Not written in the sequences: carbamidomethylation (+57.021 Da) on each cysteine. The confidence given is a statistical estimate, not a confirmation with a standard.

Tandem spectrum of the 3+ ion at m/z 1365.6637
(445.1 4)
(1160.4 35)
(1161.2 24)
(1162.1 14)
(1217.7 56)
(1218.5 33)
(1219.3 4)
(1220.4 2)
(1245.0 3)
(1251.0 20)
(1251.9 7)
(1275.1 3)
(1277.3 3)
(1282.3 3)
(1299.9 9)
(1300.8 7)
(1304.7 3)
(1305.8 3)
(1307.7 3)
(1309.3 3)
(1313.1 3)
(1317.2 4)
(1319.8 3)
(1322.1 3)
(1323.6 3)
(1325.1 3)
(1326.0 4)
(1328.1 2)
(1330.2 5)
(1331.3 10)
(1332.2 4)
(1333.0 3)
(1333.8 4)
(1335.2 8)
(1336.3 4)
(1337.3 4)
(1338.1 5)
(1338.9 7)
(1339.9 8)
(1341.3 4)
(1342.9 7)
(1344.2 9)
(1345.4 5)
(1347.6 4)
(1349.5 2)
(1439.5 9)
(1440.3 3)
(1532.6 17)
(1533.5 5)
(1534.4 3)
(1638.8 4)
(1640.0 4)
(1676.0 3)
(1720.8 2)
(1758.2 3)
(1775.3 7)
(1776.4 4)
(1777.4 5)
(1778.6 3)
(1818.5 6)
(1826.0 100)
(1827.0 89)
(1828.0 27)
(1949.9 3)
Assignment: VVFVPNYNVSVAEMLIPGSELSQHISTAGMEASGTSNMK
Estimated probability: 0.90
Not ruled out: none close
Modifications: none
Formula: C177H284N46O59S3
Precursor mass error: -2.6 ppm
Explained intensity: 31%
Cleavages seen: 8 of 38
Residues the ladder does not order: N6-Y7, N8-V11, A12-I16, P17-E20, L21-K39
Identified fragments:
y23^2+: 1160.4
y36^3+: 1251.0
y37^3+: 1299.9
y28^2+: 1439.5
y30^2+ or b14-NH3: 1532.6
y32^2+: 1638.8
y34^2+: 1777.4
y35^2+: 1826.0
y19: 1949.9

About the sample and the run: The digesting enzyme was trypsin. Fragmentation used: CID. Fragment m/z values are accurate only to about 0.5.